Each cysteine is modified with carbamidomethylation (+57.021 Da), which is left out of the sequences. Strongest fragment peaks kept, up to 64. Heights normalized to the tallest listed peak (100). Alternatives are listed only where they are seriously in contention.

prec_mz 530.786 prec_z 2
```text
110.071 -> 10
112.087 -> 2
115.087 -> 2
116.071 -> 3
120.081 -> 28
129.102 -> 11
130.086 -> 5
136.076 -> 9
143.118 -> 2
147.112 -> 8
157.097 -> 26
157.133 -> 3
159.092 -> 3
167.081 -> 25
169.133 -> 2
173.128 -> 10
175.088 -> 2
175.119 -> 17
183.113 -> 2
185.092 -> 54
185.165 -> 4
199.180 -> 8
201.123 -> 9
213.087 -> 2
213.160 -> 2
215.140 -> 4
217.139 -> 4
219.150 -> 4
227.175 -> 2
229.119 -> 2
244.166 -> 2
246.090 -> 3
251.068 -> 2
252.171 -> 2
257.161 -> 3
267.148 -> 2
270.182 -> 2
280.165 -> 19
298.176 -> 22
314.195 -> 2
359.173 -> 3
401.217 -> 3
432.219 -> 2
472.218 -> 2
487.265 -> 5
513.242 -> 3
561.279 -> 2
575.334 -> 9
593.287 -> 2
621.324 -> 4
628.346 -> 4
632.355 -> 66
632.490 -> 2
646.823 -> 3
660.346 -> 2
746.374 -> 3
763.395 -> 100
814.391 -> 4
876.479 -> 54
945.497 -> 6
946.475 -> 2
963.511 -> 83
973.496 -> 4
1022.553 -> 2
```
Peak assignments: 763.395 = y7, 963.511 = y9, 632.355 = y6, 876.479 = y8, 185.092 = b2, 157.097 = a2, 167.081 = b2-H2O, 298.176 = b3, 280.165 = b3-H2O, 175.119 = y1, 173.128 = internal-SI-CO, 201.123 = internal-SI, 575.334 = y5, 945.497 = y9-H2O, 185.165 = internal-IV-CO, 359.173 = internal-IMGG, 257.161 = y2-NH3, 246.090 = internal-MGG, 746.374 = y7-NH3, 112.087 = immonium R-NH3, 946.475 = y9-NH3, 183.113 = internal-SI-H2O, 270.182 = a3, 213.160 = internal-IV
Top candidate: PSIMGGMIVR
ID confidence: 99%
Chemical formula: C45H81N13O12S2 | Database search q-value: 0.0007 | Protein: ATP synthase peripheral stalk subunit OSCP, mitochondrial (Atp5po, Q9DB20) | Protein positions: 179-188 | Species: Mus musculus | Stretches of unproven order: G6-V9

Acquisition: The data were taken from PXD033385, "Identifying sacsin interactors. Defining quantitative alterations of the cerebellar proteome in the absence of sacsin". Species in the dataset: Homo sapiens and Mus musculus. Sample details: strain: C57BL/6; material: cerebellum; genotype: Sacs knockout; extract: whole tissue lysate (8 M urea); method: Orbitrap Exploris 480. Protein cleavage by trypsin. Fragmentation technique: HCD.